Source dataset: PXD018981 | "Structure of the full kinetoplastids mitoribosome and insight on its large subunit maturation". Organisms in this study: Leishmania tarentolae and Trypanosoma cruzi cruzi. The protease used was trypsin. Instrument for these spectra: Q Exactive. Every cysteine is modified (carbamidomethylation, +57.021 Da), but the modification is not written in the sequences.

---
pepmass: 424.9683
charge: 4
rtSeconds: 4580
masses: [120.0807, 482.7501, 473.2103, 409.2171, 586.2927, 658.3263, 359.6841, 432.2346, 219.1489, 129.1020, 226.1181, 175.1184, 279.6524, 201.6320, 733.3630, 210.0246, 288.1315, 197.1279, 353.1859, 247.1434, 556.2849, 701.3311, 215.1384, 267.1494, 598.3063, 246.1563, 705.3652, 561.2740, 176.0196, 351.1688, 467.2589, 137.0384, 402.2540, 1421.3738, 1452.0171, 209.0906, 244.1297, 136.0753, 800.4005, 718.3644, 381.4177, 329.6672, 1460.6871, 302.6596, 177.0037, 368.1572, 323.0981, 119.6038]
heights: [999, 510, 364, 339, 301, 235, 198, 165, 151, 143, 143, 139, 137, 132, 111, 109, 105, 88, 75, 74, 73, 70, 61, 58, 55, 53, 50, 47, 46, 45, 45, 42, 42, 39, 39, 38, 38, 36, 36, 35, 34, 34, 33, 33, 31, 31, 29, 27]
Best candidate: SGRGDLFFVNSDARR (0.99)
Mods: none
Intensity explained: 65%
Bond coverage: 8 of 14
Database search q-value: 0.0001
Observed mass: 1695.844 Da
Order taken from the database: S1-D5, S11-D12, A13-R14
Interpreted peaks: Imm-F = 120.0807 | y1 = 175.1184 | y3^2 = 201.6320 | internal-FV-CO = 219.1489 | internal-FV = 247.1434 | y5^2 = 302.6596 | y6-NH3^2 = 351.1688 | y6^2 = 359.6841 | y3 = 402.2540 | y7^2 = 409.2171 | b5 = 473.2103 | y8^2 = 482.7501 | y9^2 = 556.2849 | b6 = 586.2927 | y6-NH3 = 701.3311 | a7 = 705.3652 | y6 = 718.3644 | b7 = 733.3630 | y7-NH3 = 800.4005